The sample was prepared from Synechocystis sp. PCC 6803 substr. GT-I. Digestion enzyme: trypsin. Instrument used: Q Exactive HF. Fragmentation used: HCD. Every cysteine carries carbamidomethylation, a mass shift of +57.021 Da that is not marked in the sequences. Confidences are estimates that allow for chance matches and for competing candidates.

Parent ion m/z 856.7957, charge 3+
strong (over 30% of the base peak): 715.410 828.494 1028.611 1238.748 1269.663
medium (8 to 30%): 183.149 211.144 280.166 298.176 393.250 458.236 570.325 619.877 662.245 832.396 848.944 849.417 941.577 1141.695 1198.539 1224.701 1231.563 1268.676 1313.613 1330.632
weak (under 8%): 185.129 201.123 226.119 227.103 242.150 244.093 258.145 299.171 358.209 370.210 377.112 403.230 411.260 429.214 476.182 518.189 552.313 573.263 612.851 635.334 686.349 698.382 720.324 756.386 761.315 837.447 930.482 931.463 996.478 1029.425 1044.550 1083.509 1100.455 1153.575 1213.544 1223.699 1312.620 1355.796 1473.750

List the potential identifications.
ALGQTVGEVM(ox)NDVPISILPTQTLR, 0.99

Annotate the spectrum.
183.15  int PI-CO
185.13  b2+
201.12  int TV
211.14  int PI
242.15  b3+
258.15  int TVG
280.17  int PIS-H2O
298.18  int PIS
299.17  int LGQ
358.21  y6++
370.21  b4+
377.11  int M(ox)ND
411.26  int PISI
476.18  int VM(ox)ND
552.31  b6-H2O+
570.33  b6+
619.88  y11++
698.38  y6-NH3+
715.41  y6+
756.39  b8+
828.49  y7+
837.45  b9-H2O+
848.94  y15-NH3++
941.58  y8+
1028.61  y9+
1141.70  y10+
1213.54  b12-H2O+
1231.56  b12+
1238.75  y11+
1312.62  b13-H2O+
1313.61  b13-NH3+
1330.63  b13+

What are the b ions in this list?
b2, b3, b4, b6, b8, b12 and b13.

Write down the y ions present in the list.
y6, y7, y8, y9, y10 and y11.

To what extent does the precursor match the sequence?
m/z calculated: 856.7949. Resulting error: +0.9 ppm.